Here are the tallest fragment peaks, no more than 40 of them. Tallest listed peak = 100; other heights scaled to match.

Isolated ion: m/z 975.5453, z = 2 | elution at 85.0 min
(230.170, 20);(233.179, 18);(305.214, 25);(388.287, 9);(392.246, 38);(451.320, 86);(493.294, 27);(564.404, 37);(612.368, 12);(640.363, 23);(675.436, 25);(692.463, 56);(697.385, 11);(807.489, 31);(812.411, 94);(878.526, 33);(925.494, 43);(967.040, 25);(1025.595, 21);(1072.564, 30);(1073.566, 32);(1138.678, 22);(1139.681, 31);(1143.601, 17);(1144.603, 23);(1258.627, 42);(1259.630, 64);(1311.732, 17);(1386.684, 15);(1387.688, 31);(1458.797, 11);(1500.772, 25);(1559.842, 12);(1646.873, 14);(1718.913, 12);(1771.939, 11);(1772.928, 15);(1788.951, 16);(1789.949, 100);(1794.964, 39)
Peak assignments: 451.320 [y1], 564.404 [y2], 692.463 [y3], 807.489 [y4], 878.526 [y5], 1025.595 [y6], 1138.678 [y7], 392.246 [b1], 493.294 [b2], 640.363 [b3], 697.385 [b4], 812.411 [b5], 925.494 [b6], 1072.564 [b7], 1143.601 [b8], 1258.627 [b9], 1386.684 [b10], 675.436 [y3-NH3], 612.368 [a3], 967.040 [parent-NH3++], 305.214 [tag ion], 1073.566 [b7 isotope], 1139.681 [y7 isotope], 1144.603 [b8 isotope], 1259.630 [b9 isotope]
Rank 1: (+304.21)-STFGDLFADQLK(+304.21) (prob. 99%)
Modifications: a TMTpro tag on the N-terminus and a TMTpro tag on K12
Molecular formula: C77[13C]14H142N16[15N]4O26
Calculated monoisotopic mass: 1949.0755 Da
Precursor error: +0.3 ppm
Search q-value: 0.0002
Protein: Small ribosomal subunit protein bS1 (rpsA, Q6MP05)
Location: 577-588
Precursor neutral mass: 1949.076 Da
Order taken from the database: none

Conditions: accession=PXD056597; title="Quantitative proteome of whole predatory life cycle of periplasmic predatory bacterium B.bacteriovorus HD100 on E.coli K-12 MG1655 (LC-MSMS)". Source organism: Bdellovibrio bacteriovorus HD100. Recorded for this sample: strain: HD100 and K-12 MG1655; material: cell pellet; genotype: wild type; medium: Ca/HEPES buffer. Protein cleavage by trypsin. Spectrometer: Orbitrap Fusion Lumos.